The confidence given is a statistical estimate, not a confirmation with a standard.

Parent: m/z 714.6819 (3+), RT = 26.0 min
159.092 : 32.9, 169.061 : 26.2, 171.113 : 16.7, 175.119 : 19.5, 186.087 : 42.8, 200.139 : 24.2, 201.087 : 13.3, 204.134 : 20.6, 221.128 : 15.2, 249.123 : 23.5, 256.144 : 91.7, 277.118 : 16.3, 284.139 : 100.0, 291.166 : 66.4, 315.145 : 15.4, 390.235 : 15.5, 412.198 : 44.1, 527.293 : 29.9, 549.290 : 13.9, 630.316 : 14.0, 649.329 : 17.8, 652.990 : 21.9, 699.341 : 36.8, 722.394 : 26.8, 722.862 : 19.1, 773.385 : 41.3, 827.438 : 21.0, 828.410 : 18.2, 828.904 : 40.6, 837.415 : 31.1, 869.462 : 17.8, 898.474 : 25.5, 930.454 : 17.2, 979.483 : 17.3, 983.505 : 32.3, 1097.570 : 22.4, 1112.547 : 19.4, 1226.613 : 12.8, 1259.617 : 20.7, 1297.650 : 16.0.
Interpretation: ANPWQTFAEAQAKGDHVSGK
Conf.: 99%
PTMs: none
Precursor mass error: -2.4 ppm
Backbone bonds with an ion: 15 of 19
Protein: 30S ribosomal protein S1 (rpsA, B6EIY0)
Position in protein: 351-370
Taxon: Aliivibrio salmonicida
Observed mass: 2141.024 Da
Stretches of unproven order: A1-N2, A10-Q11, G14-D15, G19-K20
Fragment matches:
159.092 : 32.9 = immonium W, 169.061 : 26.2 = b2-NH3, 171.113 : 16.7 = n/a, 175.119 : 19.5 = n/a, 186.087 : 42.8 = b2, 200.139 : 24.2 = int(AK), 201.087 : 13.3 = int(AE), 204.134 : 20.6 = y2, 221.128 : 15.2 = int(TF-CO), 249.123 : 23.5 = int(TF), 256.144 : 91.7 = int(PW-CO), 277.118 : 16.3 = n/a, 284.139 : 100.0 = int(PW), 291.166 : 66.4 = y3, 315.145 : 15.4 = int(WQ), 390.235 : 15.5 = y4, 412.198 : 44.1 = int(PWQ), 527.293 : 29.9 = y5, 549.290 : 13.9 = y11²⁺, 630.316 : 14.0 = n/a, 649.329 : 17.8 = y13²⁺, 652.990 : 21.9 = y18³⁺, 699.341 : 36.8 = y7, 722.394 : 26.8 = n/a, 722.862 : 19.1 = y14²⁺, 773.385 : 41.3 = y15²⁺, 827.438 : 21.0 = y8, 828.410 : 18.2 = y16-H2O²⁺, 828.904 : 40.6 = y16-NH3²⁺, 837.415 : 31.1 = y16²⁺, 869.462 : 17.8 = n/a, 898.474 : 25.5 = y9, 930.454 : 17.2 = y17²⁺, 979.483 : 17.3 = n/a, 983.505 : 32.3 = n/a, 1097.570 : 22.4 = y11, 1112.547 : 19.4 = n/a, 1226.613 : 12.8 = y12, 1259.617 : 20.7 = n/a, 1297.650 : 16.0 = y13.

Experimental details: Sample source (organism): Aliivibrio salmonicida LFI1238. Experimental condition: strain: LFI1238; medium: minimal medium with 1% beta-chitin as sole carbon source; time: mid-exponential phase. The digesting enzyme was trypsin. Measured on Q Exactive (HCD).